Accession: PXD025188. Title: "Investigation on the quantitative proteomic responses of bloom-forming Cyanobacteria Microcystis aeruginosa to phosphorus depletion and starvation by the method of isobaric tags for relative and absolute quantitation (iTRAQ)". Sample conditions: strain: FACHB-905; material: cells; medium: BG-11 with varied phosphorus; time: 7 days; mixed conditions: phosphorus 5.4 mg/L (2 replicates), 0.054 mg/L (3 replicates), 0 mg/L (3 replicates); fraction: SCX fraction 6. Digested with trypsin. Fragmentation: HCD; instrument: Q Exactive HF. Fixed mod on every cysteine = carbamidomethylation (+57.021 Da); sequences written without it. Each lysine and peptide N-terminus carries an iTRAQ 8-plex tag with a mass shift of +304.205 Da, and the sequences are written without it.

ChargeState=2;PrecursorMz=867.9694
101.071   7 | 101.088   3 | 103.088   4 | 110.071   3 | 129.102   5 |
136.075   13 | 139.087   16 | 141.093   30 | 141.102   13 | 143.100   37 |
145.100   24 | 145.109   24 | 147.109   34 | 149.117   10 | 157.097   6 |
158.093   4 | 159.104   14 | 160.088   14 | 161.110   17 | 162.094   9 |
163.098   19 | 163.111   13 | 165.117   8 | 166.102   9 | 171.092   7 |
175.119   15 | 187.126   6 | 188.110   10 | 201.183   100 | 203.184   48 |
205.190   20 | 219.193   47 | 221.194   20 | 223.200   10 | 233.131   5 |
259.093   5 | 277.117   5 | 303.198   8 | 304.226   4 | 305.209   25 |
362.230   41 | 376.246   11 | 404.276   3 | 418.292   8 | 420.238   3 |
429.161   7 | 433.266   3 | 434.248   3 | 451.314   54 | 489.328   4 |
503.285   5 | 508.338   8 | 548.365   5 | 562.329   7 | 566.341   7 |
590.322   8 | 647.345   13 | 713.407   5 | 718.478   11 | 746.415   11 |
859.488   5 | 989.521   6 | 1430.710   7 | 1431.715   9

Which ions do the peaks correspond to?
451.314  y1 +K
566.341  y2 +D
713.407  y3 +F
989.521  y5 +FE
362.230  b1 +G
590.322  b3 +PM
647.345  b4 +G
746.415  b5 +V
562.329  a3
305.209  cleaved tag

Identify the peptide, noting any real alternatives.
GPMGVFEFDK
Confidence in the match: 0.99

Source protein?
Phosphoglycerate kinase (pgk, B0JT86), residues 323 to 332.

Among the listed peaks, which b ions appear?
b1, b3, b4 and b5.

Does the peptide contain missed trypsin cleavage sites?
Missed cleavages: none.